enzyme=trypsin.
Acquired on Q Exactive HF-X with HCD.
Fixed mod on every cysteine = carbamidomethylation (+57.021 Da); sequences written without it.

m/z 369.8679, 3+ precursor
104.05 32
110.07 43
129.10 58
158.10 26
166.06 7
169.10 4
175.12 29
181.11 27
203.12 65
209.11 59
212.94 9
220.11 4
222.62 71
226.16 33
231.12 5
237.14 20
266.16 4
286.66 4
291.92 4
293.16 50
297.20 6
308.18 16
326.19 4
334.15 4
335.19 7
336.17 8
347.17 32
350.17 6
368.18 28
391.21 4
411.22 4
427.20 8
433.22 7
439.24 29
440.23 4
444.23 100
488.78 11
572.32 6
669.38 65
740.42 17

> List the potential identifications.
MVHAPKPGDR, 99%

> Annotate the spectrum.
104.05 immonium M, 110.07 immonium H, 169.10 int. AP, 175.12 y1, 181.11 int. HA-CO, 203.12 a2, 209.11 int. HA, 220.11 b4^2, 222.62 y4^2, 226.16 int. PK, 231.12 b2, 237.14 int. VH, 286.66 y5^2, 293.16 y8^3, 297.20 int. APK, 308.18 int. VHA, 326.19 y6-H2O^2, 335.19 y6^2, 347.17 y3, 350.17 b3-H2O, 368.18 b3, 427.20 y4-NH3, 439.24 y8^2, 444.23 y4, 488.78 y9^2, 572.32 y5, 669.38 y6, 740.42 y7